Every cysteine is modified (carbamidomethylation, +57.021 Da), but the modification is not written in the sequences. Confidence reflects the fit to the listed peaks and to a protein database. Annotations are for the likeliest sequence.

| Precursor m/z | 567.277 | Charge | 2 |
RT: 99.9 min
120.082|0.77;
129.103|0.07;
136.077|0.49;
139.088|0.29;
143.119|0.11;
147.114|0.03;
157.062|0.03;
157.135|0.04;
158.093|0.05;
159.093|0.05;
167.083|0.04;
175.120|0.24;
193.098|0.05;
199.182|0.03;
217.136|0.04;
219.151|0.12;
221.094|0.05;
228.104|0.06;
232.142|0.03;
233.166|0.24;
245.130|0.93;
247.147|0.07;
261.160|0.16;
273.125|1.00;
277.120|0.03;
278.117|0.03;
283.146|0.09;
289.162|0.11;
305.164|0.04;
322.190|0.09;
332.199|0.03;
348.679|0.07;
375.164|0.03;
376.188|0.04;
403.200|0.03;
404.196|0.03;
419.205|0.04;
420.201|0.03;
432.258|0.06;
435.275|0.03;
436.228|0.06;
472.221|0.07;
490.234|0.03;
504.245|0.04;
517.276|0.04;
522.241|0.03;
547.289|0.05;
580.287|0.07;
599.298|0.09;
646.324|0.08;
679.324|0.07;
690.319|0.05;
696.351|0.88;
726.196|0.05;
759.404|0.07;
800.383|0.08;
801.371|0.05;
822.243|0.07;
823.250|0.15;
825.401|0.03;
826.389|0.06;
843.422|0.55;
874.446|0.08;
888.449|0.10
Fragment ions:
136.077,Imm-Y
158.093,y1-NH3
175.120,y1
193.098,a2
221.094,b2
232.142,y2
580.287,y6
800.383,y8
Candidates, best first:
1) YGLGYGGYAGR 45%

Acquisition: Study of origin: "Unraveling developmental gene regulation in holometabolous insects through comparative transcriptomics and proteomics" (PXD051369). Species: Bombyx mori. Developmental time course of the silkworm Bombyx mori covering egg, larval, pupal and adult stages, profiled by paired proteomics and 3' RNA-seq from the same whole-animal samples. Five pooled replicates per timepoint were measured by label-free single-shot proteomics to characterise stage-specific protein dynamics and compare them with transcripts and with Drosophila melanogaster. Conditions of this sample: material: whole animal; time: egg, freshly laid (white); stage: egg. Protein digestion was performed with trypsin. Measured on Orbitrap Exploris 480 (HCD).